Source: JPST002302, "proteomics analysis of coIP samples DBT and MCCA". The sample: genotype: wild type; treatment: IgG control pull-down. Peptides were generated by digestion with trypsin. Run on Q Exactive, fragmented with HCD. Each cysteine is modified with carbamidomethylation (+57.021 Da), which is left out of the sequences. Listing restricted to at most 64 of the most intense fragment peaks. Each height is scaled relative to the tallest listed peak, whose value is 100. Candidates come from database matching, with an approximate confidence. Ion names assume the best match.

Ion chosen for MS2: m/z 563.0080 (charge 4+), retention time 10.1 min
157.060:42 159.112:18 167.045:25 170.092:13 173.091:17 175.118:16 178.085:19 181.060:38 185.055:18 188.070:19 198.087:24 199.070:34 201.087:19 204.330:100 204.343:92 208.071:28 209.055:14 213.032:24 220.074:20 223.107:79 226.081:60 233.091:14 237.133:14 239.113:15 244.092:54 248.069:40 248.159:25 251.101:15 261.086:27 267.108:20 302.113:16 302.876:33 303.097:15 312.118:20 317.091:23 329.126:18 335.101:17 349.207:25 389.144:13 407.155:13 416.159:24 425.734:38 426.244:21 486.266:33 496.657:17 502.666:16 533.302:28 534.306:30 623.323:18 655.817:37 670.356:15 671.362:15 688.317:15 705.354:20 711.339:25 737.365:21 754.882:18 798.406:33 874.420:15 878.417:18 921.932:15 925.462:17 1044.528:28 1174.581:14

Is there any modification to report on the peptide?
Yes. Modification entry: acetylation on the N-terminus.

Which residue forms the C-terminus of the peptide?
K, lysine.

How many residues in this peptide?
Residue count: 19.

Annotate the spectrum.
ion	m/z
b(1)	157.060
b(2)-H2O	226.081
b(2)	244.092
y(2)	248.159
int SCS-H2O	317.091
int SCS	335.101
y(3)	349.207
b(3)-H2O	389.144
b(3)	407.155
y(4)	486.266
y(5)	623.323
y(11)++	655.817
y(12)++	705.354
y(6)	737.365
y(13)++	754.882
y(14)++	798.406
y(7)	874.420
y(15)++	878.417
y(16)++	921.932
y(9)	1044.528

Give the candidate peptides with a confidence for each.
[Acetyl]-NSYSCSVVHEGLHNHHTTK (good, 85%)

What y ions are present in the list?
y2, y3, y4, y5, y6, y7, y9, y11, y12, y13, y14, y15 and y16.

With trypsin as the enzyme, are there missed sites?
Missed sites: 0.

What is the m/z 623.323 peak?
The ion at m/z 623.323 is y(5), corresponding to the last 5 residues (HHTTK), charge 1+.

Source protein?
Immunoglobulin heavy constant gamma 2A (Ighg2a, P01865), residues 303 to 321 (other genes whose proteins hold it: 3).